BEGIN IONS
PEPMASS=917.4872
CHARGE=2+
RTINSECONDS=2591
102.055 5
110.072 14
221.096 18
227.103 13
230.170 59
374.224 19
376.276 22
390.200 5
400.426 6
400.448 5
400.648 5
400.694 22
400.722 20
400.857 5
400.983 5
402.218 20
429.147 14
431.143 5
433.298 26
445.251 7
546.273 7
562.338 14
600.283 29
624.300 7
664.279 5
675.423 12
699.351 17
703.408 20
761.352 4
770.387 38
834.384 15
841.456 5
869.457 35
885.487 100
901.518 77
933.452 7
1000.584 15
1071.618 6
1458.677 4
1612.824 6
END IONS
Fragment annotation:
ion	m/z
y1	376.276
y2	433.298
y3	562.338
y4	675.423
y6	901.518
y7	1000.584
y8	1071.618
b2	402.218
b4	664.279
b6	834.384
b7	933.452
b4-CH4SO	600.283
b5-CH4SO	699.351
b6-CH4SO	770.387
b7-CH4SO	869.457
a2	374.224
precursor-CH4SO^2	885.487
immonium E	102.055
whole tag	230.170
Plausible peptides:
#1 (+229.16)-GDM(+15.99)DVAVPEIEGK(+229.16), very high
Mods: a TMT 6/10/11-plex tag on the N-terminus, oxidation on M3 and a TMT 6/10/11-plex tag on K13
Molecular formula: C73[13C]8H134N16[15N]2O27S
Theoretical neutral mass: 1832.9596 Da
Precursor mass error: +0.2 ppm
Intensity explained: 73%
Bonds covered: 9 of 12
Observed mass: 1832.960 Da

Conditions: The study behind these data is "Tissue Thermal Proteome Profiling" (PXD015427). Sample: Rattus norvegicus. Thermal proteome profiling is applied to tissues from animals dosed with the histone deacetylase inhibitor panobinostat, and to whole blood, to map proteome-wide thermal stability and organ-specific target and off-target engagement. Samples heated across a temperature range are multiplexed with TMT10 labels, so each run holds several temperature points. Proteolysis: trypsin. Tandem mass spectra were obtained on Q Exactive by means of HCD fragmentation.